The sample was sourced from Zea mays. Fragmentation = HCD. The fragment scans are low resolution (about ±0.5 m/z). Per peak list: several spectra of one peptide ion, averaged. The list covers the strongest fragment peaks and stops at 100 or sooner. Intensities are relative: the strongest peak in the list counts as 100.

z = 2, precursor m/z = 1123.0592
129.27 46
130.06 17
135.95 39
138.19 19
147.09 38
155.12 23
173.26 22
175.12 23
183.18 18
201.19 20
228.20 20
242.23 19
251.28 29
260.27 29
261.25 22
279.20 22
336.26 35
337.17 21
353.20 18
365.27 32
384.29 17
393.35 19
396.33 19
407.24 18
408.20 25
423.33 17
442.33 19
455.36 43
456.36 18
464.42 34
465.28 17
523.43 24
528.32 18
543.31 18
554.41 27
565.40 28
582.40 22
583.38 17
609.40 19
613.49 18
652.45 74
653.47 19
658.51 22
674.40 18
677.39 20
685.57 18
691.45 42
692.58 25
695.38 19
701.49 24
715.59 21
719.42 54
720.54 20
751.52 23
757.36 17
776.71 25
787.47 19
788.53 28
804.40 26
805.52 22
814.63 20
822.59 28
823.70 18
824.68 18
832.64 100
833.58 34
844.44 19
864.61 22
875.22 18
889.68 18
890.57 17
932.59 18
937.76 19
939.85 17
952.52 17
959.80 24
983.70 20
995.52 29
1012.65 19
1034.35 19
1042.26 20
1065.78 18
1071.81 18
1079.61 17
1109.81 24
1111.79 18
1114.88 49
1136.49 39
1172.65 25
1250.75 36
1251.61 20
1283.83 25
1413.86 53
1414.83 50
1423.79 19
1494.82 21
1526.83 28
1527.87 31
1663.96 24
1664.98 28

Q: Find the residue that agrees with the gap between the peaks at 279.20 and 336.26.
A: They sit 57.06 apart, and that matches glycine (G) (residue mass 57.02).

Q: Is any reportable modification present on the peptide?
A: No, there is none to report.

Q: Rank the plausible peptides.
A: MFGFVHLYNGQEAVSTGFIK
Estimated confidence: secure

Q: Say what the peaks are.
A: y15++ or b7 at 832.64, y6 at 652.45, b6 at 719.42, y13 at 1413.86, y13 isotope at 1414.83, y1-H2O at 129.27, a4 at 455.36, a6 at 691.45, y11 at 1136.49, y1 at 147.09, y12 at 1250.75, b3 at 336.26, y4 at 464.42, y14 isotope at 1527.87, a2 at 251.28, y2 at 260.27, b8 at 995.52, y5 at 565.40, y8 at 822.59, y15 isotope at 1664.98, y14 at 1526.83, a5 at 554.41, y15 at 1663.96, b6-H2O at 701.49, y7 at 751.52, b5 at 582.40, b2 at 279.20, b13 at 1494.82, b6 isotope at 720.54, y12 isotope at 1251.61, y2-H2O at 242.23, y6 isotope at 653.47, b12 at 1423.79, y8 isotope at 823.70, y3 at 407.24, y10 at 1079.61